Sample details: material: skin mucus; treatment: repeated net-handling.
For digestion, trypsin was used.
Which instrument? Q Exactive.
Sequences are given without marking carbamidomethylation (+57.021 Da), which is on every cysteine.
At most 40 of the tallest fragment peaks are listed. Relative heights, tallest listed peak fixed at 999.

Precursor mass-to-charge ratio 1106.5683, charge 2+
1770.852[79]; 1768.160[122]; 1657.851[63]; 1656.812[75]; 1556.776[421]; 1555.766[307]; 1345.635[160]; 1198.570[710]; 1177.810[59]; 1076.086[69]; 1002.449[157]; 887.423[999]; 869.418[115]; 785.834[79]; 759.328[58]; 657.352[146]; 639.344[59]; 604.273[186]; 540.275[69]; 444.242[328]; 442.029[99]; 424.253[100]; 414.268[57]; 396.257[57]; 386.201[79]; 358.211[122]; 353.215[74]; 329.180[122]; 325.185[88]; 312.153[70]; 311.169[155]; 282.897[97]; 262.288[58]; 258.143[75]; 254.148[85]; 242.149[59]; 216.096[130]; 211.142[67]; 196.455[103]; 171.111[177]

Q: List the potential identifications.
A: AVASLNTPLFPVDPSVCPAEK - confident

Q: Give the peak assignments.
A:
- 444.24: y4
- 604.27: y5
- 887.42: y8
- 1002.45: y9
- 1198.57: y11
- 1345.64: y12
- 1555.77: y14
- 1656.81: y15
- 1770.85: y16
- 171.11: b2
- 242.15: b3
- 329.18: b4
- 657.35: b7
- 258.14: y2-H2O
- 869.42: y8-H2O
- 311.17: b4-H2O
- 424.25: b5-H2O
- 639.34: b7-H2O
- 211.14: PL internal
- 216.10: NT internal
- 312.15: PVD internal
- 358.21: PLF internal
- 386.20: ASLN internal
- 1556.78: y14 M+1

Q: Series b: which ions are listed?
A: b2, b3, b4 and b7.

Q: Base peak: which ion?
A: That peak, m/z 887.423, is y8: the last 8 residues (PSVCPAEK), charge 1+.

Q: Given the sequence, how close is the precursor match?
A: Calc. m/z 1106.5696, error -1.1 ppm.

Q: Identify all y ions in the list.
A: y4, y5, y8, y9, y11, y12, y14, y15 and y16.